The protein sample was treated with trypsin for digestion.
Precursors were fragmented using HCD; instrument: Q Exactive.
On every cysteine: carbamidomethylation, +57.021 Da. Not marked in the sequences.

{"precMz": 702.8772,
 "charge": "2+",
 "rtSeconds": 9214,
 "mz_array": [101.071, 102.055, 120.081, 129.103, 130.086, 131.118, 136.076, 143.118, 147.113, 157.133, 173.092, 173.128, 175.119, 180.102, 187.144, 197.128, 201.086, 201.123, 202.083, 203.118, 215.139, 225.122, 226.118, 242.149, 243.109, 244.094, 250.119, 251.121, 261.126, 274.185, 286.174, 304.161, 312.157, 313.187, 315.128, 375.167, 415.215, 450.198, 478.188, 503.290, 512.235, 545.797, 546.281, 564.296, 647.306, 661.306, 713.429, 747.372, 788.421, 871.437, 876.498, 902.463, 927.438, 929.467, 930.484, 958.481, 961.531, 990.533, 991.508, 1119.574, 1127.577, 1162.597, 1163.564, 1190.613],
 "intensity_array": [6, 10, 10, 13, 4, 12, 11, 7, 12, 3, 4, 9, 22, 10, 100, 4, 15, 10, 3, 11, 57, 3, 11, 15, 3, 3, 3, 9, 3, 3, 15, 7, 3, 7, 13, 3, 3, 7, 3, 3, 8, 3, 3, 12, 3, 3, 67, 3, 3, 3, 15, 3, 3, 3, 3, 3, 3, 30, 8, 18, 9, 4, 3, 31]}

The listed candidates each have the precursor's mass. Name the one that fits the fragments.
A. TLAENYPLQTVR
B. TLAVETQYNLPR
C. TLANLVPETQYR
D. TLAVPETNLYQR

Answer: A

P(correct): 99%
Fragment matches:
175.119 → y1
274.185 → y2
503.290 → y4
713.429 → y6
876.498 → y7
990.533 → y8
1119.574 → y9
1190.613 → y10
215.139 → b2
286.174 → b3
415.215 → b4
902.463 → b8
197.128 → b2-H2O
512.235 → b5-NH3
187.144 → a2
173.092 → int(AE-CO)
173.128 → int(TV-CO)
201.086 → int(AE)
201.123 → int(TV)
242.149 → int(LQ)
244.094 → int(EN)
315.128 → int(AEN)
375.167 → int(NYP)
478.188 → int(AENY)
101.071 → immonium Q
102.055 → immonium E
136.076 → immonium Y